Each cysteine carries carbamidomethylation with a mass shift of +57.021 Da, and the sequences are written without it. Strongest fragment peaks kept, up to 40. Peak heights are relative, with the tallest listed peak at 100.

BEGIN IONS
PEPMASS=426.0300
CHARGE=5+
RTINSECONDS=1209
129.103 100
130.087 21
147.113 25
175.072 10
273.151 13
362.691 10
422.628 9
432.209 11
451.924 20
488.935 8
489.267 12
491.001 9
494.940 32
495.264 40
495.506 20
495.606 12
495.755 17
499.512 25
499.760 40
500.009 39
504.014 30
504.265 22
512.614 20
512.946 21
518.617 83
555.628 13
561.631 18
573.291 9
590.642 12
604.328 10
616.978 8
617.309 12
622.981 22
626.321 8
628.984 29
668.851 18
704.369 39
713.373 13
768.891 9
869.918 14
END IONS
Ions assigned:
129.103: y1-H2O
130.087: y1-NH3
147.113: y1
422.628: parent-NH3^5
451.924: y10+++
494.940: y11+++
518.617: y12+++
561.631: y13+++
573.291: b5
590.642: y14+++
626.321: b6-H2O
628.984: y15+++
Peptide: LKDSEAELQRRHEQMKK
Estimated probability: 90%
Modified residues: none
Calculated monoisotopic mass: 2125.1062 Da
Mass error: +3.5 ppm
Share of listed intensity explained: 41%
Protein: Septin-7 (SEPTIN7, Q16181)
Species: Homo sapiens
Measured neutral mass: 2125.114 Da
Residues the ladder does not order: L1-K2, L8-K16

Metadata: The sample material stems from Homo sapiens. Proteins were proteolysed with trypsin. Method used for fragmentation: HCD.